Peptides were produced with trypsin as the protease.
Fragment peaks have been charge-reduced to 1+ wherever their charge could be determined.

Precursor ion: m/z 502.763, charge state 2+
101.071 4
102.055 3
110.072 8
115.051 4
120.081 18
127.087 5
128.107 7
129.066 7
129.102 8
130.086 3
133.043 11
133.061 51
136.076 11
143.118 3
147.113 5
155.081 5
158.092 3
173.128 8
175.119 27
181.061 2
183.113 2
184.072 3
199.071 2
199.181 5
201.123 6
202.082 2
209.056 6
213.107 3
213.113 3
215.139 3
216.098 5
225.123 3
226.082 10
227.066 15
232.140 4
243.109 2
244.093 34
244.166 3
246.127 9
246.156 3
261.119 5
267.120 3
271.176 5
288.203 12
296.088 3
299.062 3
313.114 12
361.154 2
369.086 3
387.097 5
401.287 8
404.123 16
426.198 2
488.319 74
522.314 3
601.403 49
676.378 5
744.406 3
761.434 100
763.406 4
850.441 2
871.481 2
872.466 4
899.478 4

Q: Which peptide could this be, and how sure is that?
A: DQC(cam)ISILR (99%)

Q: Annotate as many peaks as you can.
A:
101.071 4 imm(Q)
102.055 3 unassigned
110.072 8 unassigned
115.051 4 unassigned
120.081 18 unassigned
127.087 5 unassigned
128.107 7 unassigned
129.066 7 unassigned
129.102 8 unassigned
130.086 3 unassigned
133.043 11 imm(C(cam))
133.061 51 unassigned
136.076 11 unassigned
143.118 3 unassigned
147.113 5 unassigned
155.081 5 unassigned
158.092 3 y1-NH3
173.128 8 IS-CO internal
175.119 27 y1
181.061 2 unassigned
183.113 2 IS-H2O internal
184.072 3 unassigned
199.071 2 unassigned
199.181 5 unassigned
201.123 6 IS internal
202.082 2 unassigned
209.056 6 unassigned
213.107 3 unassigned
213.113 3 unassigned
215.139 3 unassigned
216.098 5 a2
225.123 3 unassigned
226.082 10 b2-H2O
227.066 15 b2-NH3
232.140 4 unassigned
243.109 2 unassigned
244.093 34 b2
244.166 3 unassigned
246.127 9 unassigned
246.156 3 unassigned
261.119 5 unassigned
267.120 3 unassigned
271.176 5 y2-NH3
288.203 12 y2
296.088 3 unassigned
299.062 3 unassigned
313.114 12 unassigned
361.154 2 C(cam)IS internal
369.086 3 unassigned
387.097 5 b3-NH3
401.287 8 y3
404.123 16 b3
426.198 2 unassigned
488.319 74 y4
522.314 3 unassigned
601.403 49 y5
676.378 5 unassigned
744.406 3 y6-NH3
761.434 100 y6
763.406 4 unassigned
850.441 2 unassigned
871.481 2 y7-H2O
872.466 4 y7-NH3
899.478 4 unassigned

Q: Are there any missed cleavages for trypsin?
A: The peptide contains none.